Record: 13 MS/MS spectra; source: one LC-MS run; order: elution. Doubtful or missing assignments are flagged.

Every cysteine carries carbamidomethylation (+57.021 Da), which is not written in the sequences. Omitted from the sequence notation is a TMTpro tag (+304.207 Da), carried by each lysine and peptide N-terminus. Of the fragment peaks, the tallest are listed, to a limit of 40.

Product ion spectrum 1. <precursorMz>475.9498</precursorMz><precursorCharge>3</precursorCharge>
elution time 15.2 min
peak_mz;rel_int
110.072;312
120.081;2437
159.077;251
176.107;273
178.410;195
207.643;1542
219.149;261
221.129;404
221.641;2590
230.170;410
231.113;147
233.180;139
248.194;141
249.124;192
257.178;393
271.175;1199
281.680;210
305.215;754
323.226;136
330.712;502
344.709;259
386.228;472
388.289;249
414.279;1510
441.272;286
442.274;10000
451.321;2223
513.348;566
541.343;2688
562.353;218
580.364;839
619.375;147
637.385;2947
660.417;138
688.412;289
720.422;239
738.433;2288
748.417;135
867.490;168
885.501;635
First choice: HVFTGEK 99%
Mods: only the fixed ones
Error: +0.2 ppm
Source protein: SNF-related serine/threonine-protein kinase (SNRK, Q9NRH2)
Peak identities:
H immonium	110.072
F immonium	120.081
internal-TG	159.077
internal-FT-CO	221.129
b1++	221.641
internal-FT-H2O	231.113
internal-FT	249.124
b2++	271.175
y2-H2O++	281.680
tag ion	305.215
b3++	344.709
b4-H2O++	386.228
a1+	414.279
b1+	442.274
y1+	451.321
a2+	513.348
b2+	541.343
y2-H2O+	562.353
y2+	580.364
y3-H2O+	619.375
y3+	637.385
a3+	660.417
b3+	688.412
y4-H2O+	720.422
y4+	738.433
y5-H2O+	867.490
y5+	885.501

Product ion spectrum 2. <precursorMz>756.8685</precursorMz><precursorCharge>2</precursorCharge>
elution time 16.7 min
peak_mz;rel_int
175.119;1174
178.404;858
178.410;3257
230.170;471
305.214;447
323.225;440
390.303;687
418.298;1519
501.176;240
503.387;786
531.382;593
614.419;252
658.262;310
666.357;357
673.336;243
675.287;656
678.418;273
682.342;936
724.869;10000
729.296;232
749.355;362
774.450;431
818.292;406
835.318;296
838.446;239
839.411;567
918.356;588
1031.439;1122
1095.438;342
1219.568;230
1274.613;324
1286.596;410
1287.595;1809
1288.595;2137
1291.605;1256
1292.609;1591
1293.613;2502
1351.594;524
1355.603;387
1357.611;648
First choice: IIM[Oxidation]CPQCDR 99%
Mods: oxidation on M3
Error: +0.3 ppm
Source protein: Anoctamin-6 (ANO6, Q4KMQ2)
Peak identities:
y1+	175.119
tag ion	305.214
a1+	390.303
b1+	418.298
a2+	503.387
b2+	531.382
b3-CH4SO+	614.419
y5-NH3+	658.262
y5+	675.287
b3+	678.418
prec-CH4SO++	724.869
b4-CH4SO+	774.450
y6-NH3+	818.292
y6+	835.318
b4+	838.446
y7-CH4SO+	918.356
y8-CH4SO+	1031.439
y8+	1095.438
b8-CH4SO+	1274.613

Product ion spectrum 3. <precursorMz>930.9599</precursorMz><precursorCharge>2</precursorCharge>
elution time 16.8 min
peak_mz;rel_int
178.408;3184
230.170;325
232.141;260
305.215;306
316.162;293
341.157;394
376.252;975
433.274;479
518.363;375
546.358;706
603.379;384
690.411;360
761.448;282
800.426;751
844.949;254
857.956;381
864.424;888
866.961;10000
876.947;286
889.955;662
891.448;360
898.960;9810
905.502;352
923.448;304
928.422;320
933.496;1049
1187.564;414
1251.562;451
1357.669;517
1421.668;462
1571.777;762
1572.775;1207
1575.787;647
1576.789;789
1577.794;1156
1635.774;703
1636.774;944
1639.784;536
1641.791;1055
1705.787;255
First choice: AGLGSAGDM[Oxidation]TLSM[Oxidation]TGR 90%
Mods: oxidation on M9 and oxidation on M13
Error: +0.6 ppm
Source protein: Coiled-coil domain-containing protein 9 (CCDC9, Q9Y3X0)
Peak identities:
y2+	232.141
tag ion	305.215
y3-NH3+	316.162
b1+	376.252
b2+	433.274
a3+	518.363
b3+	546.358
b4+	603.379
b5+	690.411
b6+	761.448
y8-CH4SO+	864.424
prec-CH4SO++	898.960
a8+	905.502
y8+	928.422
b8+	933.496
y13-CH4SO+	1251.562
y15-CH4SO+	1421.668

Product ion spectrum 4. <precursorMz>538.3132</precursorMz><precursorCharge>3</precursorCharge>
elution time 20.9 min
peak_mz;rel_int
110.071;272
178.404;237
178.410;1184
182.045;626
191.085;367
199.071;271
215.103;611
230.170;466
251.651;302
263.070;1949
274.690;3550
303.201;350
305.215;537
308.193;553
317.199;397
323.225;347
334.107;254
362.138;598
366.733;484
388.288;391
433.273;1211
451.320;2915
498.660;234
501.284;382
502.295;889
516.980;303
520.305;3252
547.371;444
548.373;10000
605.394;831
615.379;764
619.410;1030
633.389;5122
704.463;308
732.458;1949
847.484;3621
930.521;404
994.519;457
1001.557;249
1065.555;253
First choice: QSLVDM[Oxidation]APK 99%
Mods: oxidation on M6
Error: +1.6 ppm
Source protein: DNA-directed RNA polymerases I, II, and III subunit RPABC1 (POLR2E, P19388)
Peak identities:
internal-VD	215.103
internal-DM[Oxidation]	263.070
y2++	274.690
tag ion	305.215
internal-DM[Oxidation]A	334.107
internal-VDM[Oxidation]	362.138
b1+	433.273
y1+	451.320
b2-H2O+	502.295
prec-CH4SO+++	516.980
b2+	520.305
y2+	548.373
a3+	605.394
b3-H2O+	615.379
y3+	619.410
b3+	633.389
a4+	704.463
b4+	732.458
b5+	847.484
b6-CH4SO+	930.521
b6+	994.519
b7-CH4SO+	1001.557
b7+	1065.555

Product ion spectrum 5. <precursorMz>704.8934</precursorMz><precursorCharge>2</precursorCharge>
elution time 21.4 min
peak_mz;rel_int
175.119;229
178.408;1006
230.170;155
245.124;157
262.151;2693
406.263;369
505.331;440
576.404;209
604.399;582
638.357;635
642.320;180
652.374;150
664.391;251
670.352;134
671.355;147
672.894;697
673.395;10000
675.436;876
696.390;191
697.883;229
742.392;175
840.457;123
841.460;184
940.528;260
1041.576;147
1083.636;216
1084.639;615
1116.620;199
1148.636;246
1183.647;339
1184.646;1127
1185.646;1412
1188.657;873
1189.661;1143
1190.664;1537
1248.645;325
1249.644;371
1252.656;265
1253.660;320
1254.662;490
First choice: TVVAPM[Oxidation]LDSR 99%
Mods: oxidation on M6
Error: +0.4 ppm
Source protein: Procollagen galactosyltransferase 1 (COLGALT1, Q8NBJ5)
Peak identities:
y1+	175.119
y2-NH3+	245.124
y2+	262.151
b1+	406.263
b2+	505.331
a3+	576.404
b3+	604.399
y6-CH4SO+	670.352
prec-CH4SO++	672.894
b4+	675.436
y8-CH4SO+	840.457
b8-CH4SO+	1083.636

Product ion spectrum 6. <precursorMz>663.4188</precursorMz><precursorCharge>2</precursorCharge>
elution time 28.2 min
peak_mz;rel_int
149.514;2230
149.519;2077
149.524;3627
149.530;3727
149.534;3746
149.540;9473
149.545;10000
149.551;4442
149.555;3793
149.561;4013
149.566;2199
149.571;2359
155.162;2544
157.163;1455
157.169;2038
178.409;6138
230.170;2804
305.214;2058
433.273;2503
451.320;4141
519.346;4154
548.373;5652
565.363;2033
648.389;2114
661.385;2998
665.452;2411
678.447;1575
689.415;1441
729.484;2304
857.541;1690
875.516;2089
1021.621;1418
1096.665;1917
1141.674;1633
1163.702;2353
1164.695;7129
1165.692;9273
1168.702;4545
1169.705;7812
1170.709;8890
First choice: TLELGGK 80%; alternatively TIELGGK 10%
Peak identities for the leading candidate:
tag ion	305.214
y1+	451.320
b2+	519.346
y3+	565.363
b3+	648.389
y4+	678.447
b6+	875.516

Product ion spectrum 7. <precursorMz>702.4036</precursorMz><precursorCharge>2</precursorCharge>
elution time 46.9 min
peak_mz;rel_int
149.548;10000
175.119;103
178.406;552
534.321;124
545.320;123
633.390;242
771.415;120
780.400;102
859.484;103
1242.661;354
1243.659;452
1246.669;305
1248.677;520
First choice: SAAVPELWAR 90%
Mods: only the fixed ones
Error: +2.4 ppm
Source protein: DENN domain-containing protein 4B (DENND4B, O75064)
Peak identities:
y1+	175.119
b3+	534.321
y4+	545.320
b4+	633.390
y6+	771.415
b6+	859.484

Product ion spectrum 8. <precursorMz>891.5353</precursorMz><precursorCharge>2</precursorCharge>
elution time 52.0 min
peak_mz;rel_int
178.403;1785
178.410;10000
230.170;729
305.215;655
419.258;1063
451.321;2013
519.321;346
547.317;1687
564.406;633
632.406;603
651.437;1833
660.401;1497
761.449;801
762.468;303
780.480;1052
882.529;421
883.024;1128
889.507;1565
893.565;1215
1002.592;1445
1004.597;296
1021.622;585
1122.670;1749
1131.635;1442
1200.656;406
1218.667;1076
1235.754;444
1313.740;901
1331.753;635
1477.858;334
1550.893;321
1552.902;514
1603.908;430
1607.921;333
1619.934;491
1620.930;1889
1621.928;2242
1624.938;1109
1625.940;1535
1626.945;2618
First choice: NQITQLESLK 99%
Mods: only the fixed ones
Error: +0.9 ppm
Source protein: Centrosomal protein of 55 kDa (CEP55, Q53EZ4)
Peak identities:
tag ion	305.215
b1+	419.258
y1+	451.321
a2+	519.321
b2+	547.317
y2+	564.406
a3+	632.406
y3+	651.437
b3+	660.401
b4+	761.449
y4-H2O+	762.468
y4+	780.480
prec-H2O++	882.529
prec-NH3++	883.024
b5+	889.507
y5+	893.565
b6+	1002.592
y6-NH3+	1004.597
y6+	1021.622
y7+	1122.670
b7+	1131.635
b8-H2O+	1200.656
b8+	1218.667
y8+	1235.754
b9-H2O+	1313.740
b9+	1331.753

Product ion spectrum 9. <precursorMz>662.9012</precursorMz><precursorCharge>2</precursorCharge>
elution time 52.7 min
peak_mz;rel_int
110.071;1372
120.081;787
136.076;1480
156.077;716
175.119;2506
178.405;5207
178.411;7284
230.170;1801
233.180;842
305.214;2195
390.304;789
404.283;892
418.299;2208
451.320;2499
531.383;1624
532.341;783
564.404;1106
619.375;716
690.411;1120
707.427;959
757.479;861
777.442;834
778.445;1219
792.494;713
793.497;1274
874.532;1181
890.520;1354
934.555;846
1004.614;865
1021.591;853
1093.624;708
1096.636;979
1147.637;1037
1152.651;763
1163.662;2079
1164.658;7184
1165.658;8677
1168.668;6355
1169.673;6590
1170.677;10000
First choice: SQVGTLLFR 80%; alternatively VASGARRFR isolated at M+1 10%
Peak identities for the leading candidate:
F immonium	120.081
y1+	175.119
tag ion	305.214
b3+	619.375
b5+	777.442
b6+	890.520

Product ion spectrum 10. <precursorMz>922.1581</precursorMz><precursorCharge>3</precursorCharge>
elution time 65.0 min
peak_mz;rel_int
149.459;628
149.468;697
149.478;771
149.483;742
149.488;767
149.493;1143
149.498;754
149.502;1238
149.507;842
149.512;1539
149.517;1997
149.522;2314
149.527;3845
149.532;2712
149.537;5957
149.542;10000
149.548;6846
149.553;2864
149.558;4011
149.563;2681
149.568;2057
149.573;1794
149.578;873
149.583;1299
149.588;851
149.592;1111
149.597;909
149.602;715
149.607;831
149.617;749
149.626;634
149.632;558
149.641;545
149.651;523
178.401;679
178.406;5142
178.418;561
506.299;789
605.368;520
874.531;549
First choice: LGVGAATHVVIYDASDQGLYSAPR 60%; alternatively other 40%
Peak identities:
b8++	506.299
b10++	605.368
b7+	874.531

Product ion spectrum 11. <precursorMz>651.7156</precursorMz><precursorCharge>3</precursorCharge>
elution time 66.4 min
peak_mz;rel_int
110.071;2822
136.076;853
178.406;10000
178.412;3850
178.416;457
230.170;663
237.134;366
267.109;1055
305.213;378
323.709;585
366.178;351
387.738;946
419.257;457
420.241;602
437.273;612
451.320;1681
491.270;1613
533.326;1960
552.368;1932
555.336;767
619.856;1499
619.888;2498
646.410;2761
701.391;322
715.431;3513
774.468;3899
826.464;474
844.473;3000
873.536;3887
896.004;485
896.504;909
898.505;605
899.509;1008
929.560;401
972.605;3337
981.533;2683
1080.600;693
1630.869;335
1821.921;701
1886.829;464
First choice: DLIQVVHEYTK 99%
Mods: only the fixed ones
Error: +1.1 ppm
Source protein: Transport and Golgi organization protein 1 homolog (MIA3, Q5JRA6)
Peak identities:
H immonium	110.071
Y immonium	136.076
internal-VH	237.134
internal-HE	267.109
tag ion	305.213
internal-VHE	366.178
b1+	420.241
y1+	451.320
y5++	491.270
b2+	533.326
y2+	552.368
b7++	555.336
b8++	619.856
b3+	646.410
b9++	701.391
y3+	715.431
b4+	774.468
y4-H2O+	826.464
y4+	844.473
b5+	873.536
b6+	972.605
y5+	981.533
y6+	1080.600

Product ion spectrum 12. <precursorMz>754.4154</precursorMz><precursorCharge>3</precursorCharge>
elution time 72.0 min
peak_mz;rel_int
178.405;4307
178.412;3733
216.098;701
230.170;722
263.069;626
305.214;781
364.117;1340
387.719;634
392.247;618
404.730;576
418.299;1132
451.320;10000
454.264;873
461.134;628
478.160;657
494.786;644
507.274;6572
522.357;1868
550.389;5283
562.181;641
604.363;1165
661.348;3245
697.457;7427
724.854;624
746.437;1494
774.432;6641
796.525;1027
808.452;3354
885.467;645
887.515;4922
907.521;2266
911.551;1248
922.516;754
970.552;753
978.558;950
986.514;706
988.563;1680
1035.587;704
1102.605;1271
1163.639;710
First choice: SDPGLLTNTM[Oxidation]DVFVK 99%
Mods: oxidation on M10
Error: -1.2 ppm
Source protein: DNA-dependent protein kinase catalytic subunit (PRKDC, P78527)
Peak identities:
internal-TN	216.098
internal-M[Oxidation]D	263.069
tag ion	305.214
internal-TM[Oxidation]D	364.117
b1+	392.247
y1+	451.320
internal-NTM[Oxidation]D	478.160
b2+	507.274
y2+	550.389
b4+	661.348
y3+	697.457
a5+	746.437
b5+	774.432
y4+	796.525
b6+	887.515
y5+	911.551
b7-H2O+	970.552
b7+	988.563
b8+	1102.605

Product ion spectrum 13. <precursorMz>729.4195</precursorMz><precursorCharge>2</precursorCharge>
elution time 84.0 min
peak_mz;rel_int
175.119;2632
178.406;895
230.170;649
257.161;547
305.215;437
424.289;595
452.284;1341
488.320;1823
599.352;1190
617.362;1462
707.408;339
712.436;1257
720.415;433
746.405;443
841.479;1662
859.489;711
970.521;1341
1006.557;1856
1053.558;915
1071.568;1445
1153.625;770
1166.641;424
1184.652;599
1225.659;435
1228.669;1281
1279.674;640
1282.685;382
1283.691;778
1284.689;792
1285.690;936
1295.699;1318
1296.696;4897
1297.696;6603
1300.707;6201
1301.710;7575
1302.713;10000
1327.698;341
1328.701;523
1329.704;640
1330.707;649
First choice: FFLEETLVR 99%
Mods: only the fixed ones
Error: -0.4 ppm
Source protein: Opioid growth factor receptor (OGFR, Q9NZT2)
Peak identities:
y1+	175.119
y2-NH3+	257.161
tag ion	305.215
a1+	424.289
b1+	452.284
y4+	488.320
b2+	599.352
y5+	617.362
b3+	712.436
prec-H2O++	720.415
y6+	746.405
b4+	841.479
y7+	859.489
b5+	970.521
y8+	1006.557
b6-H2O+	1053.558
b6+	1071.568
b7-H2O+	1166.641
b7+	1184.652

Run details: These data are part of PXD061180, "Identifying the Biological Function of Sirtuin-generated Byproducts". The biological material was derived from Homo sapiens. Sample conditions: strain: HCT116; material: cell lysate; extract: soluble fraction after 48-58 °C heat gradient; multiplexed treatments: water control, O-acetyl-ADP-ribose, ADP-ribose, nicotinamide, NAD, AMP (1 mM each). Digestion was done with trypsin. Instrument and fragmentation method: Orbitrap Fusion Lumos, HCD.